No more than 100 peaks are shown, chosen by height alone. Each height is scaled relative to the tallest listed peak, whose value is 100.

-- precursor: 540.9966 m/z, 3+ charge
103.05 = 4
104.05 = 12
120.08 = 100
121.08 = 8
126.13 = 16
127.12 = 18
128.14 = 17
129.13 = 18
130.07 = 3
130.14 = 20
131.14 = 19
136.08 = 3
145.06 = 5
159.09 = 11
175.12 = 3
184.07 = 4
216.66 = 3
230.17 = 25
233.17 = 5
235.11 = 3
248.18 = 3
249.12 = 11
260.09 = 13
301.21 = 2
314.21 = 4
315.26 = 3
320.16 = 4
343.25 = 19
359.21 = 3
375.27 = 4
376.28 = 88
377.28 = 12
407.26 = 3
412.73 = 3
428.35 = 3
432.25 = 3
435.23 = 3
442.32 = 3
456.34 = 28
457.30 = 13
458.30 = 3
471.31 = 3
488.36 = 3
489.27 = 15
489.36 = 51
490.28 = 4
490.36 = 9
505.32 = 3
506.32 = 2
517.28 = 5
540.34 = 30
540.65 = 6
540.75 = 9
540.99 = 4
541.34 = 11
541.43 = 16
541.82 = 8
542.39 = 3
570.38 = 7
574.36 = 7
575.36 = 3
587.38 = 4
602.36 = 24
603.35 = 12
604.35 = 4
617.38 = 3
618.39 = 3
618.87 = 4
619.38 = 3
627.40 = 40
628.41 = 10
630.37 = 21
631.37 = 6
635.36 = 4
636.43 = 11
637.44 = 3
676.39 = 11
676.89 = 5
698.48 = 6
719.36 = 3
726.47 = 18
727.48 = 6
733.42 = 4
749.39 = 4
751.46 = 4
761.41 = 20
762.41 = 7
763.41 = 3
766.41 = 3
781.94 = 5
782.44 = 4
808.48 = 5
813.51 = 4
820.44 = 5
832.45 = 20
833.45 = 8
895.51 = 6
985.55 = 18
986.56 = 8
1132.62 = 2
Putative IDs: {"(+229.16)-LNLGVSGDFIK(+229.16)": 0.99}
Formula: C69[13C]8H127N15[15N]2O20 | Monoisotopic mass: 1619.9652 Da | Error: +1.7 ppm | Share of listed intensity explained: 57% | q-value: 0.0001 | Precursor neutral mass: 1619.968 Da
Peaks accounted for: [(376.28, "y1+ +K(+229.16)"), (489.36, "y2+ +I"), (636.43, "y3+ +F"), (751.46, "y4+ +D"), (808.48, "y5+ +G"), (895.51, "y6+ +S"), (343.25, "b1+ +(+229.16)-L"), (457.30, "b2+ +N"), (570.38, "b3+ +L"), (627.40, "b4+ +G"), (726.47, "b5+ +V"), (813.51, "b6+ +S"), (985.55, "b8+ +GD"), (1132.62, "b9+ +F"), (315.26, "a1+"), (698.48, "a5+"), (145.06, "int SG"), (260.09, "int SGD"), (120.08, "Imm-F"), (230.17, "tag ion"), (126.13, "tag reporter"), (127.12, "tag reporter"), (128.14, "tag reporter"), (129.13, "tag reporter"), (130.14, "tag reporter"), (131.14, "tag reporter"), (121.08, "Imm-F isotope"), (377.28, "y1+ isotope"), (458.30, "b2+ isotope"), (490.36, "y2+ isotope"), (628.41, "b4+ isotope"), (637.44, "y3+ isotope"), (727.48, "b5+ isotope"), (986.56, "b8+ isotope")]

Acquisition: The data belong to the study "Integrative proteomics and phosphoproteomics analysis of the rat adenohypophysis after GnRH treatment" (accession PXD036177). The sample analysed here came from Rattus norvegicus. Sample conditions: material: adenohypophysis; multiplexed conditions: negative control and GnRH (gonadorelin) treated. Peptides were produced with trypsin as the protease. Data were collected with HCD fragmentation on Q Exactive HF.